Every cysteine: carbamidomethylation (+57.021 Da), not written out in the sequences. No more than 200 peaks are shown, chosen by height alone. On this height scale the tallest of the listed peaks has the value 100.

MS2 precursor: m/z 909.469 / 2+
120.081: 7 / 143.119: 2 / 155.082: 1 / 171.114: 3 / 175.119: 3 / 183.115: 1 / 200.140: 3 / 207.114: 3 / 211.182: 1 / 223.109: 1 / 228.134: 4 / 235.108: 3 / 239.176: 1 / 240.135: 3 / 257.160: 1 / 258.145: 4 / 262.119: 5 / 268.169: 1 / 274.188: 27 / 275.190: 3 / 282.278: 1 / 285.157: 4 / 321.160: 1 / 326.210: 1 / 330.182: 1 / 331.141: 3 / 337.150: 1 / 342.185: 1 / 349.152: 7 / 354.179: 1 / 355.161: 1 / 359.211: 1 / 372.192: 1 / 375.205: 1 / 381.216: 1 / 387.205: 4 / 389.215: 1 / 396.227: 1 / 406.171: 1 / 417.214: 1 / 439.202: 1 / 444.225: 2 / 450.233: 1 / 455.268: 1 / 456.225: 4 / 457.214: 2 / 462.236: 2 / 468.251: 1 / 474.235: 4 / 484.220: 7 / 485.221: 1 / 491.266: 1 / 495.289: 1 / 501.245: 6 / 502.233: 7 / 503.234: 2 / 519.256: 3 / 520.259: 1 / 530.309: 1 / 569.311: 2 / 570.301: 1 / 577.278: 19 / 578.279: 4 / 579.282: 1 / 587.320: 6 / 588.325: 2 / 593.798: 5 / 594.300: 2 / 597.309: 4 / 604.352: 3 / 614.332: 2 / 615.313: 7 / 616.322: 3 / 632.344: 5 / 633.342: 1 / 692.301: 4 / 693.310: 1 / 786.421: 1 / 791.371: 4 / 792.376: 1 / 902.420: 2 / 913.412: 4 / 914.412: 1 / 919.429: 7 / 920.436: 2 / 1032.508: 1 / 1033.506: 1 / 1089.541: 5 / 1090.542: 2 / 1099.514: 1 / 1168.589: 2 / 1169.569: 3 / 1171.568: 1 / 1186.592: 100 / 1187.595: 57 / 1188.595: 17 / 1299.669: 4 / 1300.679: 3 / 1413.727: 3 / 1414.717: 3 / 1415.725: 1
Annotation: 175.12 y1 | 274.19 y2 | 389.22 y3 | 577.28 y5 | 692.30 y6 | 791.37 y7 | 919.43 y8 | 1032.51 y9 | 1089.54 y10 | 1186.59 y11 | 593.80 y11(2+) | 1299.67 y12 | 1413.73 y13 | 171.11 b2 | 258.15 b3 | 519.26 b5 | 632.34 b6 | 786.42 b8 | 257.16 y2-NH3 | 372.19 y3-NH3 | 1168.59 y11-H2O | 1169.57 y11-NH3 | 240.14 b3-H2O | 387.21 b4-H2O | 501.25 b5-H2O | 502.23 b5-NH3 | 614.33 b6-H2O | 615.31 b6-NH3 | 143.12 a2 | 155.08 internal PG | 200.14 internal NI-CO | 207.11 internal SF-CO | 228.13 internal NI | 235.11 internal SF | 262.12 internal FN | 331.14 internal SFN-H2O | 349.15 internal SFN | 375.21 internal FNI | 396.23 internal PGIQ | 462.24 internal LSFN | 495.29 internal PGIQV | 120.08 F immonium | 275.19 y2 iso1 | 503.23 b5-NH3 iso1 | 520.26 b5 iso1 | 578.28 y5 iso1 | 579.28 y5 iso2 | 594.30 y11(2+) iso1 | 616.32 b6-NH3 iso1 | 633.34 b6 iso1 | 693.31 y6 iso1 | 792.38 y7 iso1 | 920.44 y8 iso1 | 1033.51 y9 iso1 | 1090.54 y10 iso1 | 1187.60 y11 iso1 | 1188.60 y11 iso2 | 1300.68 y12 iso1
Proposed sequence: GLSFNIPGIQVDGMDVR (secure, 99%)
Formula: C79H128N22O25S
Calculated mass: 1816.9142 Da
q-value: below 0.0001
Protein: Pyruvate dehydrogenase E1 component subunit alpha (pdhA, Q57D10)
Position in protein: 221-237
Species: Brucella abortus
Observed mass: 1816.923 Da
Order taken from the database: G1-L2, G13-M14

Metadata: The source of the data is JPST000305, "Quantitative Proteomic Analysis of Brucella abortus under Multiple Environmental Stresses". Source organism: Brucella abortus. Sample conditions: strain: 104-M; material: cells. Enzyme used for proteolysis: trypsin. Instrument | Q Exactive.